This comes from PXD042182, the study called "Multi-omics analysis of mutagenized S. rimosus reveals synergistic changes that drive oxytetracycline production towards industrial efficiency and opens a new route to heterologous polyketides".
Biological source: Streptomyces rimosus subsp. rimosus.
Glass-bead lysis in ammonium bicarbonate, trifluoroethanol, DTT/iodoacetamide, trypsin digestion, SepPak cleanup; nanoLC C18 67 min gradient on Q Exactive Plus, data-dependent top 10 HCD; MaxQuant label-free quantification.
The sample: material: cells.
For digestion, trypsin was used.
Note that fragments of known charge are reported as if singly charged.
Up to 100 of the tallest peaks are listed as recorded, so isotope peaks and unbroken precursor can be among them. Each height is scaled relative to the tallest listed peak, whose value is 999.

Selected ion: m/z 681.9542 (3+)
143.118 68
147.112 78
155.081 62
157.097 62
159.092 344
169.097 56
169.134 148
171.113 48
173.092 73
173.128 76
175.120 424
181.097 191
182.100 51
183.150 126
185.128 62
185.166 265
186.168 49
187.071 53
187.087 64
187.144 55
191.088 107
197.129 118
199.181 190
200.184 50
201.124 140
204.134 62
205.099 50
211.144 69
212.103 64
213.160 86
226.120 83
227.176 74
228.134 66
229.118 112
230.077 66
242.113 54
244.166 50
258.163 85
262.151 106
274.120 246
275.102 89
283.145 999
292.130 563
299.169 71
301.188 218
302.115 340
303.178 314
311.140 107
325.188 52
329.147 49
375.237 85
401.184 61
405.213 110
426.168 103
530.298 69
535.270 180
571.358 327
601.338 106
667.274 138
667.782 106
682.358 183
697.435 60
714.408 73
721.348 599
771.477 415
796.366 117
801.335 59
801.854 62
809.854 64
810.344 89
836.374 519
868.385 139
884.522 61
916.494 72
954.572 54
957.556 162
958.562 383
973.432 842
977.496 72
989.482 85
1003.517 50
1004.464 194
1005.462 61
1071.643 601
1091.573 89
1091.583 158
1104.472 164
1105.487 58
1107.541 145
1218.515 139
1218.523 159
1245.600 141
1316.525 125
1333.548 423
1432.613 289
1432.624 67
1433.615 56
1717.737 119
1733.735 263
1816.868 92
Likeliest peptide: YFDWVDNMHDWC(cam)ISR (confident)
PTMs: carbamidomethylation on C12
Theoretical neutral mass: 2042.8404 Da
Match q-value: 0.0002
Protein's organism: Streptomyces rimosus
Interpreted peaks:
- imm. W, 159.092
- y1, 175.120
- y2, 262.151
- a2, 283.145
- b2, 311.140
- int VDN, 329.147
- y3, 375.237
- int DWV, 401.184
- b3, 426.168
- y4, 535.270
- y10^2, 667.274
- y5, 721.348
- y12-NH3^2, 801.335
- y12^2, 809.854
- y6, 836.374
- y7, 973.432
- y8, 1104.472
- y9, 1218.515
- y10-NH3, 1316.525
- y10, 1333.548
- y11, 1432.613
- y11 13C, 1433.615
- y13, 1733.735